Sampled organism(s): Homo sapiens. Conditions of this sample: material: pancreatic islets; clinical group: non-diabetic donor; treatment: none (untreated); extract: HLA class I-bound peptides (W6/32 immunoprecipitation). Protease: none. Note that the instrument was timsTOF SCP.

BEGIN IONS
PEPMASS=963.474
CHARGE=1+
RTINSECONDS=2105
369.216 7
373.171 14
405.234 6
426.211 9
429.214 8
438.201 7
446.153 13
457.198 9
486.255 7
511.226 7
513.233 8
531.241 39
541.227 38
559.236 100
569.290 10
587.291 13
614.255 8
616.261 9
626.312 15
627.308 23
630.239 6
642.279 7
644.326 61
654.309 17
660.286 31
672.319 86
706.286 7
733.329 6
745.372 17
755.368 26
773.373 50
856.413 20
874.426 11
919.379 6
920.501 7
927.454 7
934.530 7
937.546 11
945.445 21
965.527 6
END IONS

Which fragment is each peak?
405.23 [y4]; 446.15 [b5]; 559.24 [b6]; 672.32 [b7]; 773.37 [b8]; 874.43 [b9]; 541.23 [b6-18]; 654.31 [b7-18]; 755.37 [b8-18]; 856.41 [b9-18]; 531.24 [a6]; 644.33 [a7]; 745.37 [a8]; 945.45 [precursor-18]; 373.17 [int DSGL]

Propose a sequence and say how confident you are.
1) GEDSGLITTA (99%)

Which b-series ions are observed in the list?
b5, b6, b7, b8 and b9.